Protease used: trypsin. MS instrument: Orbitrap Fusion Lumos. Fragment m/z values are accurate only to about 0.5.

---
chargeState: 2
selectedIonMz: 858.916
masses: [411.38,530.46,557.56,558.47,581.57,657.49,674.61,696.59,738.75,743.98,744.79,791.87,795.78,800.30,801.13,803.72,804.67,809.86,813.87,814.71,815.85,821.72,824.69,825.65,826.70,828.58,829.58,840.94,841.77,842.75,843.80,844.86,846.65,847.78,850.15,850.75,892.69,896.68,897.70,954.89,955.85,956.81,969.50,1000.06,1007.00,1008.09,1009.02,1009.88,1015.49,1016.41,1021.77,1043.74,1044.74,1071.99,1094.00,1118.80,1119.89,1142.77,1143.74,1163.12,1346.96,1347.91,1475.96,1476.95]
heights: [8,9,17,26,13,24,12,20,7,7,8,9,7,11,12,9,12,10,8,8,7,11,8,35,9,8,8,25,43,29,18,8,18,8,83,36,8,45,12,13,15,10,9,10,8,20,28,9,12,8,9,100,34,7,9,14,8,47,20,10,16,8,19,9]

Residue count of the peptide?
Its length is 15 residues.

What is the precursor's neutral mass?
Computed: 1715.817 Da. Method: (m/z − 1.00728) × 2.

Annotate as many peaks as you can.
581.57 [y5]; 696.59 [y6]; 825.65 [y7]; 896.68 [y8]; 1043.74 [y9]; 1142.77 [y10]; 1346.96 [y12]; 1475.96 [y13]; 738.75 [y13++]; 674.61 [b6]; 821.72 [b7]; 892.69 [b8]; 1021.77 [b9]; 411.38 [b4-NH3]; 557.56 [b5-H2O]; 558.47 [b5-NH3]; 657.49 [b6-NH3]; 803.72 [b7-H2O]; 804.67 [b7-NH3]; 1118.80 [b10-H2O]; 850.15 [precursor-H2O++]; 826.70 [y7 M+1]; 897.70 [y8 M+1]; 1044.74 [y9 M+1]; 1119.89 [b10-H2O M+1]; 1143.74 [y10 M+1]; 1347.91 [y12 M+1]; 1476.95 [y13 M+1]

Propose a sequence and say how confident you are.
{"QIEGFVFAEDGSYVR": "secure"}

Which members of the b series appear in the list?
b6, b7, b8 and b9.